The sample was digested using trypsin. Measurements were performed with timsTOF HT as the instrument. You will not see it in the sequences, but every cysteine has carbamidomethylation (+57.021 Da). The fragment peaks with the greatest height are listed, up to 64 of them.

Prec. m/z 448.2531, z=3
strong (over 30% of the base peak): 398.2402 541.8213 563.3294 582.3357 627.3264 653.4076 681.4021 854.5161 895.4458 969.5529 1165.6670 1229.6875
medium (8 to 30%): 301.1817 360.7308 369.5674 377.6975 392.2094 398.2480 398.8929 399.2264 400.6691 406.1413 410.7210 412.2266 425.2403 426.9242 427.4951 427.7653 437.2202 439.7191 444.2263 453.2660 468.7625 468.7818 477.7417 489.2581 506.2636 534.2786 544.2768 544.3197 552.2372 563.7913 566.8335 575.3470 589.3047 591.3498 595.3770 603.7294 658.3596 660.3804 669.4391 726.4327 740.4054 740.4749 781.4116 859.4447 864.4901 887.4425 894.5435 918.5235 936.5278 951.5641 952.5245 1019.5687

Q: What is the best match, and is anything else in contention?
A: IM[Oxidation]LDNAGRLPVK
Reliability: high, 98%

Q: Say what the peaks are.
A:
1165.6670	y11-CH4SO
1229.6875	y11
969.5529	y9
541.8213	y10 2+
854.5161	y8
740.4749	y7
887.4425	b8
952.5245	y9-NH3
427.7653	y8 2+
444.2263	b8 2+
669.4391	y6
426.9242	parent-CH4SO 3+
425.2403	b4-CH4SO
936.5278	b9-CH4SO
859.4447	a8

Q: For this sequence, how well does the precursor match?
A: Calculation gives m/z 448.2552, hence an error of -4.7 ppm.

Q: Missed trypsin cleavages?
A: Yes: after R8 (1 in all).

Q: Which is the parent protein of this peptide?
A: Deoxyribose-phosphate aldolase (deoC, A0A3M7TKE4), residues 196 to 207.